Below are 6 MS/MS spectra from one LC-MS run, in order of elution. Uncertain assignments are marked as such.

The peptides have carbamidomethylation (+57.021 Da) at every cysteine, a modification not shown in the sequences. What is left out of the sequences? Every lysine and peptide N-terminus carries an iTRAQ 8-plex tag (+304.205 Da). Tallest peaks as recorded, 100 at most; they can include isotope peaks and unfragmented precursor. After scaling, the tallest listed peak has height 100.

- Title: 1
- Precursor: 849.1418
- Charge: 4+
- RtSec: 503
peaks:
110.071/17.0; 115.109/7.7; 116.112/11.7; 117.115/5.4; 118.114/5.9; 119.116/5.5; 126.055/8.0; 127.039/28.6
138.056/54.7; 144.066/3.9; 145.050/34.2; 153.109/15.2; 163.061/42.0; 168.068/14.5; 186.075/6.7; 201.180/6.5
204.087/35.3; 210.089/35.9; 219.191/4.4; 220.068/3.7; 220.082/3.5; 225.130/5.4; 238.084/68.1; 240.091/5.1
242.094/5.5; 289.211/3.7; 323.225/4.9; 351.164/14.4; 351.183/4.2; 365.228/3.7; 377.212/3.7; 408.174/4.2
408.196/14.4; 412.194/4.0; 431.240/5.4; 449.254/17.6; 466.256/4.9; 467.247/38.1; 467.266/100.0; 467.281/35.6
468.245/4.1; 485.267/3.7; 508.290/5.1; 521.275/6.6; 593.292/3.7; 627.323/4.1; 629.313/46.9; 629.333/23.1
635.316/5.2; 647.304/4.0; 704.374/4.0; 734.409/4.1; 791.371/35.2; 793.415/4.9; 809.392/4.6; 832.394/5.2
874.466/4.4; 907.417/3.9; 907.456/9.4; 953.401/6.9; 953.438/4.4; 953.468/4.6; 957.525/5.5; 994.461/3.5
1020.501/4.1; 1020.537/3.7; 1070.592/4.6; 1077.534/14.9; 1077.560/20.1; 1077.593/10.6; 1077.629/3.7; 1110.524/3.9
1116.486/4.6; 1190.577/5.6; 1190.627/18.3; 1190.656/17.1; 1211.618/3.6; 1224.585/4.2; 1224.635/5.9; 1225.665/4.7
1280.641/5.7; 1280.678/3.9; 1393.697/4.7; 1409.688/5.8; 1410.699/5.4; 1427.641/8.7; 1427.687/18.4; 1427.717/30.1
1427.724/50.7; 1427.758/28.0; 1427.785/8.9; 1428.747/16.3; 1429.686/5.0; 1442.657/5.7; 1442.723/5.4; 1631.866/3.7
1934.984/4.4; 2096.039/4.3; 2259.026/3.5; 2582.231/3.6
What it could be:
1. LPMTWYPESFTNVPMSDM[Oxidation]NMRADPSR (10%)
2. LPMTWYPESFTNVPM[Oxidation]SDMNMRADPSR (10%)
3. LPMTWYPESFTNVPMSDMNM[Oxidation]RADPSR (10%)
Localization is not certain.
Annotated peaks, taking the likeliest candidate:
reporter	115.11
reporter	116.11
reporter	117.12
reporter	118.11
reporter	119.12
y6++	351.18
y7-NH3++	408.20
y7	832.39
b9	1409.69
b9 13C	1410.70

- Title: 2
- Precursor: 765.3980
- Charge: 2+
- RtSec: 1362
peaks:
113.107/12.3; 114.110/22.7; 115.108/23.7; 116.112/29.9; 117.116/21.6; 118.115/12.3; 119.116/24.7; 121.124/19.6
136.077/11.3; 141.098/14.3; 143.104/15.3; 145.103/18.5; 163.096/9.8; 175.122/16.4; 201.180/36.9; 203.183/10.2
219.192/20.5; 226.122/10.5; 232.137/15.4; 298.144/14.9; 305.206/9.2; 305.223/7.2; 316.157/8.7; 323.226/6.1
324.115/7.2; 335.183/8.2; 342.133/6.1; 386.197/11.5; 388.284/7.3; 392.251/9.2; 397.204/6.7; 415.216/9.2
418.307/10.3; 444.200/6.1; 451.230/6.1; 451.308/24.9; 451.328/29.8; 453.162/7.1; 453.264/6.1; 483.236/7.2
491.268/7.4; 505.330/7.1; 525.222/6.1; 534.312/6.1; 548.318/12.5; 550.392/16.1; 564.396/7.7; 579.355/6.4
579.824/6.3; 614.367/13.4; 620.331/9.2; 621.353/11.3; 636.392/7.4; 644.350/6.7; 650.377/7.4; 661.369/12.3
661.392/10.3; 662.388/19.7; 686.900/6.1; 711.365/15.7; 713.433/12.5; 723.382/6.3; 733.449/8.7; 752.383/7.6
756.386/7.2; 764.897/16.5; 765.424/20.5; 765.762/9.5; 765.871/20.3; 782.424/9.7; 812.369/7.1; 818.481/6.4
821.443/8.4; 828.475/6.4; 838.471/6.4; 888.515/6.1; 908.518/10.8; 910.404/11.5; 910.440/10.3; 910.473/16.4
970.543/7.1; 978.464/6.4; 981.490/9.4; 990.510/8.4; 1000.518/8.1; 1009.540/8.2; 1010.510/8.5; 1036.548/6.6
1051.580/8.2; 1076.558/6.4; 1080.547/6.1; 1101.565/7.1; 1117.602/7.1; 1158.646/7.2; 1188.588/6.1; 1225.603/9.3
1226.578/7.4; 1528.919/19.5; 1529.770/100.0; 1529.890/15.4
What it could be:
1. SLDLSFSEDGR (55%)
Annotated peaks:
reporter	113.11
reporter	114.11
reporter	115.11
reporter	116.11
reporter	117.12
reporter	118.12
reporter	119.12
y1	175.12
y2	232.14
b1	392.25
b2	505.33
b4	733.45
p-H2O++	756.39
y8	910.44
b7-H2O	1036.55

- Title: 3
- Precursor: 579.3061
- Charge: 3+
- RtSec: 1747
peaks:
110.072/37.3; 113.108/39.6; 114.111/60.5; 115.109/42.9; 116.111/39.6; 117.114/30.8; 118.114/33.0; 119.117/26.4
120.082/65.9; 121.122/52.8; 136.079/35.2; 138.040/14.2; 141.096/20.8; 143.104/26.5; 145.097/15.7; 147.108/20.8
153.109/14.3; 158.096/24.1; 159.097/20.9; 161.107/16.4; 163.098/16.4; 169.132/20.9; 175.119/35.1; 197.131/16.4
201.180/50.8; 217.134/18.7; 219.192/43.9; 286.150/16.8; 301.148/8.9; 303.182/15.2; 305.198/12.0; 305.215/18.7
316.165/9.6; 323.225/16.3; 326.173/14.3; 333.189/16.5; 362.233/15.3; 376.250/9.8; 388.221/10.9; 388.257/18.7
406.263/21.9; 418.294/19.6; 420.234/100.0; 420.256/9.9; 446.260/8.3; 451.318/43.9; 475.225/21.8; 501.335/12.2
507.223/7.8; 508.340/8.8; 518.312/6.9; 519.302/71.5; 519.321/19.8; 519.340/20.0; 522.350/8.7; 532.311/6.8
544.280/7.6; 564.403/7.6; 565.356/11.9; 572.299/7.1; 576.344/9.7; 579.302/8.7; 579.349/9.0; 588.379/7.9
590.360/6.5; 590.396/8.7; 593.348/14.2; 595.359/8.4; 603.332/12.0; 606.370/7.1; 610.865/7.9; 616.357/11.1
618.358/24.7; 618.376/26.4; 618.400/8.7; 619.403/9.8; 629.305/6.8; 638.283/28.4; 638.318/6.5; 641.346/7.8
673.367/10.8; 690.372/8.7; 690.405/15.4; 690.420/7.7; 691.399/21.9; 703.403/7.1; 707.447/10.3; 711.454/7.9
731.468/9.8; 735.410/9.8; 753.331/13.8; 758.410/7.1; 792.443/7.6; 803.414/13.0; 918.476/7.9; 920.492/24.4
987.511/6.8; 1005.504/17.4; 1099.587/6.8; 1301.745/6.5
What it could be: unassigned

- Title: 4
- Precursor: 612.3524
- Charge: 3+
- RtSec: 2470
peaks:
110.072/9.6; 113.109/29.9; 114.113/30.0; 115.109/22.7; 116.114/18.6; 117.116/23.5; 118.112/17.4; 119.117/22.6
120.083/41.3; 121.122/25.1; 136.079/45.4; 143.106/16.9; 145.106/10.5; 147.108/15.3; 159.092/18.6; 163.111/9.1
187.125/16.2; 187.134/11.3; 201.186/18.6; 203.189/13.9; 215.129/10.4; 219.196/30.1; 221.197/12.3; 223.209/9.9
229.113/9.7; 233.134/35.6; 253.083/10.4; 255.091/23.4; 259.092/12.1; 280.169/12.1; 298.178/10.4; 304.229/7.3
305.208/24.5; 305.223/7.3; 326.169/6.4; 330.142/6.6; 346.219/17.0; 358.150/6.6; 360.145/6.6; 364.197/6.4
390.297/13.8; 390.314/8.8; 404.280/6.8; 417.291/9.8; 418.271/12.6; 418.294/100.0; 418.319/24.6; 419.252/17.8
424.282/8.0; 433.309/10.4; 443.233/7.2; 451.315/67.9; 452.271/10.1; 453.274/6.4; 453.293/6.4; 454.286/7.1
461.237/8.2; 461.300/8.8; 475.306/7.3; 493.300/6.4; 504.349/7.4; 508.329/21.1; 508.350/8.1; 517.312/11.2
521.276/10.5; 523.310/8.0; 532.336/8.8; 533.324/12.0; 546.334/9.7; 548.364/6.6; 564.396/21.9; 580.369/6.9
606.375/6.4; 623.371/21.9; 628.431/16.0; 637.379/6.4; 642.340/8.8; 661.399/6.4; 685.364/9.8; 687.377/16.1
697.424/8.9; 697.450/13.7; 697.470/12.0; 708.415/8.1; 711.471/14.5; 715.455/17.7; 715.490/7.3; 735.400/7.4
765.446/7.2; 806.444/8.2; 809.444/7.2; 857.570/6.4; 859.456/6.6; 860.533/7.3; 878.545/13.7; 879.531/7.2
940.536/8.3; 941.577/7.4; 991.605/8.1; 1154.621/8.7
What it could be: none found

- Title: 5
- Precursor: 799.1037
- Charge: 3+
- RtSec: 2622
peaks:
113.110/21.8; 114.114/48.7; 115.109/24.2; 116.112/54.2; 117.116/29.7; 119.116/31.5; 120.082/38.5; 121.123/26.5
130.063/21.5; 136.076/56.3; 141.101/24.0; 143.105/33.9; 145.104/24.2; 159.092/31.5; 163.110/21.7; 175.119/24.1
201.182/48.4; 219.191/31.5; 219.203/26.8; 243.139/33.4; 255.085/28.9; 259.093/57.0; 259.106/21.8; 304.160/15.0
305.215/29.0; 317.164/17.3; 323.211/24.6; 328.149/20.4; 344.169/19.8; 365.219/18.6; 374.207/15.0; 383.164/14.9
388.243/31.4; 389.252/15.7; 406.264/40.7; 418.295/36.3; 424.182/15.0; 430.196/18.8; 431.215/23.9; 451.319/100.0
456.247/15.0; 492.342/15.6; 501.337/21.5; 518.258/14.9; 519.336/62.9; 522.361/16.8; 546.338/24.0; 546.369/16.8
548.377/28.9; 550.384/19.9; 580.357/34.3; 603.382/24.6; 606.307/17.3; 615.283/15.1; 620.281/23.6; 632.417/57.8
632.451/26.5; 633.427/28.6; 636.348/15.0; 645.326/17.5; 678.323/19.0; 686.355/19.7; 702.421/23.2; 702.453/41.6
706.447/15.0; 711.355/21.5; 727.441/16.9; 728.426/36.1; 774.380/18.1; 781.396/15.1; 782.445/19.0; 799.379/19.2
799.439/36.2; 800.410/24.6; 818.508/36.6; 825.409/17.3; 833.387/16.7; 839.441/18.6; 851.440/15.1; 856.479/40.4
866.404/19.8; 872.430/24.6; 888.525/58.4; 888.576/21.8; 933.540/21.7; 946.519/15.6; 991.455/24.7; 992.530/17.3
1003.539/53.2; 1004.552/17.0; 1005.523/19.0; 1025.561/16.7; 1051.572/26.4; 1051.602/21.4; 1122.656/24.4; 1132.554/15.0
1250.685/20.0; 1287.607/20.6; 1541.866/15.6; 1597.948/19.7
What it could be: none found

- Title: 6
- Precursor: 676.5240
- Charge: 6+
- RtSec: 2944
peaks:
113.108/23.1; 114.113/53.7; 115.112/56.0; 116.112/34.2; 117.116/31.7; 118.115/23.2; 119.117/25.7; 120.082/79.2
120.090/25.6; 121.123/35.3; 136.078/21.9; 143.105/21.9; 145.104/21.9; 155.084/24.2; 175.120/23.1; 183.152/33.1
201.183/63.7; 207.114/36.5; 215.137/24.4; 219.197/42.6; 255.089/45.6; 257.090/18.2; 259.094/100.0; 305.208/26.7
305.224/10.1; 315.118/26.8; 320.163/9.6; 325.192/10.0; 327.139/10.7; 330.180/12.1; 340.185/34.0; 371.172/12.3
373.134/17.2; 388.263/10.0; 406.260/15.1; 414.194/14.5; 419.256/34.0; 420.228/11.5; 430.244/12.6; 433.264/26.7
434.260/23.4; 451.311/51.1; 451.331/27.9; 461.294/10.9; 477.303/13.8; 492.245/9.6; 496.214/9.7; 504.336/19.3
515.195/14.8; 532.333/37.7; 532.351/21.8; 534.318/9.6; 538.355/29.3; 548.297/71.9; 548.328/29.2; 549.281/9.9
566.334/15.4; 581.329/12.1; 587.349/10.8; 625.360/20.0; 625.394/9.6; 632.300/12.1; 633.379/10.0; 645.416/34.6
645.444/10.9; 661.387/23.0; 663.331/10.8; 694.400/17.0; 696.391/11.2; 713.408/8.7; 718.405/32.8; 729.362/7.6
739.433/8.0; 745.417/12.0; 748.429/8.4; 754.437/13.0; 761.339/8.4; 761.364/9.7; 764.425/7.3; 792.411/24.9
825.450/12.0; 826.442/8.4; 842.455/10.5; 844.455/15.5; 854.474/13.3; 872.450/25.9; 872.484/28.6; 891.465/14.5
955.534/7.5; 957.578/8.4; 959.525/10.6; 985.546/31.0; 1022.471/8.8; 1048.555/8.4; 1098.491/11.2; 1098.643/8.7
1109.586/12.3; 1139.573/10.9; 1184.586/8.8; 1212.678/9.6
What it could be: no peptide assigned

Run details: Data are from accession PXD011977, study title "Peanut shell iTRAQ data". Material from Arachis hypogaea was analysed. The sample: run type: fraction series; material: shell; extract: high-pH reversed-phase peptide fraction; itraq channels: mixed treatment conditions. The peptides come from proteins digested with trypsin. Tandem mass spectra were obtained on TripleTOF 5600.